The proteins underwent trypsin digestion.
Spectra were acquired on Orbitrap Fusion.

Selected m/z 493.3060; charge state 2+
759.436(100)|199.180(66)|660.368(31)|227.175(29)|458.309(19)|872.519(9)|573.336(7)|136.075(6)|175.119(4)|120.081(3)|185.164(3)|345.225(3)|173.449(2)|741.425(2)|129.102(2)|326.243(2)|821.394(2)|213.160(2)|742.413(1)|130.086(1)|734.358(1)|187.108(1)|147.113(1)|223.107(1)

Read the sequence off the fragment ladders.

From precursor m/z 493.3060 and charge 2+, the neutral mass comes to 984.597 Da.

The y ions, taken from the C-terminus, build up from water plus a proton (19.018):
y1 175.119: +156.101 = R
y3 345.225: +170.106 = a gap, perhaps A + V, or G + L/I
y4 458.309: +113.084 = L/I
y5 573.336: +115.027 = D
y6 660.368: +87.032 = S
y7 759.436: +99.068 = V
y8 872.519: +113.083 = L/I
Difference between MH+ and the last y ion: 113.09 = L/I

b series, reading in from the N-terminus, initial value a proton (1.007):
b2 227.175: +226.168 = maybe L/I + L/I
b3 326.243: +99.068 = V

Together the steps give LLVSDL{170.106}R, with each open stretch written as its mass. L is written for L/I.

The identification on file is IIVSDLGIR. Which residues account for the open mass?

Gap 170.106 -> GI (170.106)
Calculated mass 984.597 Da; observed 984.597 Da.

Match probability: 0.99
Explained peaks: [(175.119, "y1 +R"), (345.225, "y3 +GI"), (458.309, "y4 +L"), (573.336, "y5 +D"), (660.368, "y6 +S"), (759.436, "y7 +V"), (872.519, "y8 +I"), (227.175, "b2 +II"), (326.243, "b3 +V"), (741.425, "y7-H2O"), (742.413, "y7-NH3"), (199.180, "a2"), (185.164, "int(IV-CO)"), (187.108, "int(VS)"), (213.160, "int(IV)")]